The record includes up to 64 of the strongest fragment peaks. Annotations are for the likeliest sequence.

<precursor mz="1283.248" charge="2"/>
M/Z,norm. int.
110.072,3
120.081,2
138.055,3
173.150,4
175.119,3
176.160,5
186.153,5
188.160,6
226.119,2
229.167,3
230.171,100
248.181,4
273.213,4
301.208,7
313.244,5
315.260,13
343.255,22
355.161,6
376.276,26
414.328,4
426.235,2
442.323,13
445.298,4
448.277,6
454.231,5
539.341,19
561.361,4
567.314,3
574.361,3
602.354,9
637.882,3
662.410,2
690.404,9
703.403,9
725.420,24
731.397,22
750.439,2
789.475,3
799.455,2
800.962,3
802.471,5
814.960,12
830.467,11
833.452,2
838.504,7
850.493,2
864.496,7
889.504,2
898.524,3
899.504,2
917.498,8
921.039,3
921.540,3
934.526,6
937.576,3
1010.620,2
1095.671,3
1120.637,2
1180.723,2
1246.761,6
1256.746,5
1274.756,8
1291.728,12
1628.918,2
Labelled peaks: y1 (376.276), y2 (539.341), y3 (725.420), y4 (838.504), y5 (937.576), y9 (1291.728), b1 (343.255), b2 (442.323), b3 (602.354), b4 (731.397), b5 (830.467), b6 (917.498), b7 (1274.756), b10^2+ (750.439), b11 (1628.918), b11^2+ (814.960), b12^2+ (864.496), b13^2+ (921.039), b7-18 (1256.746), a1 (315.260), a2 (414.328), a3 (574.361), a4 (703.403), a5 (802.471), a6 (889.504), a7 (1246.761), int. PGA (226.119), int. PGAE (355.161), int. SK[+229.1629] (445.298), int. PGAEV (454.231), int. PGAEVI (567.314), tag ion (230.171), b13^2+ 13C (921.540)
Leading candidate: [+229.1629]-LVC[+57.0215]EVSK[+229.1629]PGAEVIWYK[+229.1629] 0.99
Molecular formula: C111[13C]12H196N23[15N]3O30S
Calculated mass: 2564.4645 Da
Intensity explained: 77%
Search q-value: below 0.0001
Source protein: Titin (Ttn, A2ASS6)
Order not fixed by the main ion series: P8-A10

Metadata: The sample was sourced from Mus musculus. Sample details: material: skeletal muscle. The enzyme used for digestion was trypsin. For these measurements the instrument was Q Exactive HF.